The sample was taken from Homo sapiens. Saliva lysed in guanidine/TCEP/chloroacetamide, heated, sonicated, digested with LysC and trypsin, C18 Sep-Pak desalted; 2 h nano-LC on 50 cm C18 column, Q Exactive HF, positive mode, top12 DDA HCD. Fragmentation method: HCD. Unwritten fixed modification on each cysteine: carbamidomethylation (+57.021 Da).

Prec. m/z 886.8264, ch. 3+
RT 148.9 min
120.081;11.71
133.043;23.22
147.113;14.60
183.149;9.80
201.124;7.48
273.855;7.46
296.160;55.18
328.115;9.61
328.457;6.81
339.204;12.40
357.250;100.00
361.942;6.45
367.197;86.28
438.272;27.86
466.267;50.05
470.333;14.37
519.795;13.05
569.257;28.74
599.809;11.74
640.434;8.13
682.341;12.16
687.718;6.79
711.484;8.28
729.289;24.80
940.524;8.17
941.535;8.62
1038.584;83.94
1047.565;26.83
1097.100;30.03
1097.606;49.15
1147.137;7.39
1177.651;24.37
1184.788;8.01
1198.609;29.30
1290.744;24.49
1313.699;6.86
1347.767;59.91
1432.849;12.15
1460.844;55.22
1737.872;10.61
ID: [-17.0265]-QIAAVVDVIRELGICPDDAAVIPIK
Reliability: very high, 99%
Modifications: cyclisation to pyroglutamate on the N-terminus
Elemental formula: C119H200N30O36S
Precursor mass error: +4.2 ppm
Share of listed intensity explained: 87%
Backbone bonds with an ion: 16 of 24
From protein: Prolactin-inducible protein (PIP, P12273)
Taxon: Homo sapiens
Labelled peaks:
357.250	y3
367.197	b4
1038.584	y10
1347.767	b13
1460.844	b14
296.160	b3
466.267	b5
1097.606	y20²⁺ isotope
1097.100	y20²⁺
1198.609	y11
569.257	int(PDDAAV)
438.272	a5
1047.565	y19²⁺
1290.744	b12
1177.651	b11
133.043	imm C(cam)
147.113	y1
470.333	y4
519.795	y10²⁺
339.204	a4
1432.849	a14
599.809	y11²⁺
328.115	int(PDD)
941.535	y9
711.484	y7
940.524	y17²⁺
640.434	y6